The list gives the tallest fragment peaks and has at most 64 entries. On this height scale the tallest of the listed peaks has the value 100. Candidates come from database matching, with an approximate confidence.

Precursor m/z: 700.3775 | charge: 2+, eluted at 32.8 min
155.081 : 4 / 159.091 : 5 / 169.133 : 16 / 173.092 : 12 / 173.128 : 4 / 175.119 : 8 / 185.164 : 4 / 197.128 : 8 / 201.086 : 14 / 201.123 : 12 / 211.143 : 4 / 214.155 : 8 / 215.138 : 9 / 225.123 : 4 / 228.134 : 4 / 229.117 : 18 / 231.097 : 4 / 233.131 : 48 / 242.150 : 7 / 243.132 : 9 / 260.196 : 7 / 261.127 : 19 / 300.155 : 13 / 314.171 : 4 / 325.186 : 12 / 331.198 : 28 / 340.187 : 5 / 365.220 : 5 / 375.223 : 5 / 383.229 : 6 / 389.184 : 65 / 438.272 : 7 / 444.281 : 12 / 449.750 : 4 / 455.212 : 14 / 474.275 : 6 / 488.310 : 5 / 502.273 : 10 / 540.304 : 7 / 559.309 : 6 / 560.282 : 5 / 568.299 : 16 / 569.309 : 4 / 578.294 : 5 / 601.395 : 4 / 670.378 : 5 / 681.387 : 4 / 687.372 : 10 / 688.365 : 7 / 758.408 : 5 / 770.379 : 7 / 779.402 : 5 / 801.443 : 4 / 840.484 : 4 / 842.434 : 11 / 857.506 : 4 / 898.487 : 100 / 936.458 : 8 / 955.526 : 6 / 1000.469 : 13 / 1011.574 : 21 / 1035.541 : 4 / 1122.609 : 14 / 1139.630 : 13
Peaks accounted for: {"898.49": "y8", "389.18": "b3", "233.13": "a2", "331.20": "y3", "1011.57": "y9", "261.13": "b2", "229.12": "int. DL", "568.30": "int. PLEDL", "455.21": "int. PLED", "1122.61": "y10-NH3", "1139.63": "y10", "444.28": "y4", "201.12": "int. DL-CO", "325.19": "b3-CH4SO", "502.27": "b4", "243.13": "int. LE", "215.14": "int. LE-CO", "197.13": "b2-CH4SO", "214.16": "int. IQ-CO", "242.15": "int. IQ", "438.27": "b4-CH4SO", "559.31": "y5", "474.28": "a4", "340.19": "int. PLE", "801.44": "y7", "314.17": "y3-NH3", "211.14": "int. IP", "225.12": "int. LE-H2O", "449.75": "y8^2+"}
Possible sequences: {"M[Oxidation]IQIPLEDLPSK": "very high"}
PTMs: oxidation on M1; Molecular formula: C62H106N14O20S; Calculated mass: 1398.7429 Da; Mass error: -1.7 ppm; Matched intensity: 68%; Backbone bonds with an ion: 7 of 11; Observed mass: 1398.740 Da; Residues whose order the peaks leave open: M1-I2, L6-E7, P10-K12

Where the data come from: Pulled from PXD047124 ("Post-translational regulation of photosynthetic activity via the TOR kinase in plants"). The sample is from Nicotiana benthamiana. Experimental condition: material: leaf; treatment: biotin labelling; time: 30 min; extract: streptavidin enrichment of biotinylated proteins. Digestion was done with trypsin. Fragmentation by HCD; spectra measured on Q Exactive.